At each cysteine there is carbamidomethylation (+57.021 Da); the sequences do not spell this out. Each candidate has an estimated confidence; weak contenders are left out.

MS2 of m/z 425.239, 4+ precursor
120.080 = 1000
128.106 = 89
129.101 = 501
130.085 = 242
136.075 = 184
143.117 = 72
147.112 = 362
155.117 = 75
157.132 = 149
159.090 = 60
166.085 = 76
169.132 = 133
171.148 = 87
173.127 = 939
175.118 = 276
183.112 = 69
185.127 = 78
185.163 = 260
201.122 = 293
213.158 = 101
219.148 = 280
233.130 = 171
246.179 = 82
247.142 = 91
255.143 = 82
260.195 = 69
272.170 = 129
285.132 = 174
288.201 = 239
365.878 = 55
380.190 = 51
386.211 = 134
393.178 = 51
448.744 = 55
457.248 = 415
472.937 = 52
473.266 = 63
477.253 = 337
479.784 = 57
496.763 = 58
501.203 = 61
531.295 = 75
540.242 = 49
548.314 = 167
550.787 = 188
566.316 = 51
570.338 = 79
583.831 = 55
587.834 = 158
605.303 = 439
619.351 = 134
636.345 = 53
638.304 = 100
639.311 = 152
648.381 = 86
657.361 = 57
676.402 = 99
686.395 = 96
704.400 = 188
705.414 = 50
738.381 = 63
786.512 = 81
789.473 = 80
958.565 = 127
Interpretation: TVM[+15.9949]IAAHGN[+0.9840]SLRAIVK
Estimated probability: 95%
Formula: C73H128N22O22S
Share of listed intensity explained: 31%
Backbone bonds with an ion: 8 of 15
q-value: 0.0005
Order not shown by the fragments: T1-V2, M3-I4, G8-N9, S10-I14
Assigned peaks:
* 129.101 = y1-H2O
* 130.085 = y1-NH3
* 147.112 = y1
* 173.127 = a2
* 183.112 = b2-H2O
* 201.122 = b2
* 246.179 = y2
* 365.878 = y10+++
* 479.784 = y9++
* 548.314 = y10++
* 583.831 = y11++
* 619.351 = y12++
* 786.512 = y7
* 958.565 = y9

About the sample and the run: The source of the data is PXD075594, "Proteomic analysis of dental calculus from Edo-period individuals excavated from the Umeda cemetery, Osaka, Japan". The sample: organism: Homo sapiens; material: dental calculus (archaeological). The protease here was trypsin. Recorded with HCD fragmentation (instrument: Q Exactive Plus).